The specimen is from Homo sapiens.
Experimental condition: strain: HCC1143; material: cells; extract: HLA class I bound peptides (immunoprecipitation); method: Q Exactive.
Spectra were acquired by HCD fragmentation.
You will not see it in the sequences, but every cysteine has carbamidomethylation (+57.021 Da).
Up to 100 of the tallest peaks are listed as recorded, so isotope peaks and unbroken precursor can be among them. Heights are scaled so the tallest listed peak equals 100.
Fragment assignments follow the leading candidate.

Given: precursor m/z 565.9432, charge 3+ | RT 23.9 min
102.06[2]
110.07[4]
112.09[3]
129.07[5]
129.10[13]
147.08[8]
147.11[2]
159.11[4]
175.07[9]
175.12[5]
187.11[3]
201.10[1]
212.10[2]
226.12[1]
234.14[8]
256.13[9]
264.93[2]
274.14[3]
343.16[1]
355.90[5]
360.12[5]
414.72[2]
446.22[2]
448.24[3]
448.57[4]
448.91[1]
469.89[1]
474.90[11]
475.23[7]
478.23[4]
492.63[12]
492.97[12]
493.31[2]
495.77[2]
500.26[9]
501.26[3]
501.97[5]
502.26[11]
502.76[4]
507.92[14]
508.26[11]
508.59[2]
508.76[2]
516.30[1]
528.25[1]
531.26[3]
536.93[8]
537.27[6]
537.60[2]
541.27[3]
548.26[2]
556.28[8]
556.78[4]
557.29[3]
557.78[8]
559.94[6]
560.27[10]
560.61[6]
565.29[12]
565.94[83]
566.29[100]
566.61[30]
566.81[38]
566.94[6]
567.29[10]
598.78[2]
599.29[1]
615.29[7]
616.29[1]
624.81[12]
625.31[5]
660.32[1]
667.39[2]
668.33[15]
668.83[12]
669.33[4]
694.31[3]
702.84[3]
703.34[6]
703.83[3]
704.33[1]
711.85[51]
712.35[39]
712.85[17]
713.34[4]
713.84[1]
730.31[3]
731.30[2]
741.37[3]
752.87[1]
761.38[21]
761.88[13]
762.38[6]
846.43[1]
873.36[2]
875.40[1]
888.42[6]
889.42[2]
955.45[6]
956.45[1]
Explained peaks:
y_1 +R: 175.12
y_6: 500.26
y_7 +D: 615.29
y_8 +D: 730.31
y_10 +PK: 955.45
y_10^2: 478.23
y_11^2 +R: 556.28
y_12^2 +H: 624.81
y_13^2 +S: 668.33
y_14^2 +S: 711.85
y_14^3: 474.90
y_15^2 +V: 761.38
y_15^3: 507.92
y_16^3 +S: 536.93
b_2 +SS: 175.07
b_3 +V: 274.14
b_7: 741.37
b_10^2 +PKD: 541.27
b_11^2 +D: 598.78
y_14-H2O^2: 702.84
y_14-NH3^2: 703.34
y_15-NH3^2: 752.87
b_3-H2O: 256.13
b_4-H2O: 343.16
a_2: 147.08
prec-H2O^3: 559.94
prec-NH3^3: 560.27
prec^3: 565.94
internal SV-CO: 159.11
internal SV: 187.11
internal GGP: 212.10
imm H: 110.07
imm R-NH3: 112.09
y_14^3 iso1: 475.23
y_6 iso1: 501.26
y_15^3 iso1: 508.26
y_15^3 iso2: 508.59
y_16^3 iso1: 537.27
y_16^3 iso2: 537.60
y_11^2 iso1: 556.78
prec-NH3^3 iso1: 560.61
b_11^2 iso1: 599.29
y_7 iso1: 616.29
y_12^2 iso1: 625.31
y_13^2 iso1: 668.83
y_13^2 iso2: 669.33
y_14^2 iso1: 712.35
y_14^2 iso2: 712.85
y_15^2 iso1: 761.88
y_15^2 iso2: 762.38
Rank 1: SSVSSHRPKDDGGGGPR, 99%
Mods: none
Elemental formula: C67H110N26O26
Calculated mass: 1694.8085 Da
Error: -0.4 ppm
Intensity explained: 58%
Backbone bonds with an ion: 11 of 16
From protein: Zinc finger protein 318 (ZNF318, Q5VUA4)
Protein positions: 8-24
Residues whose order the peaks leave open: P8-K9, G12-P16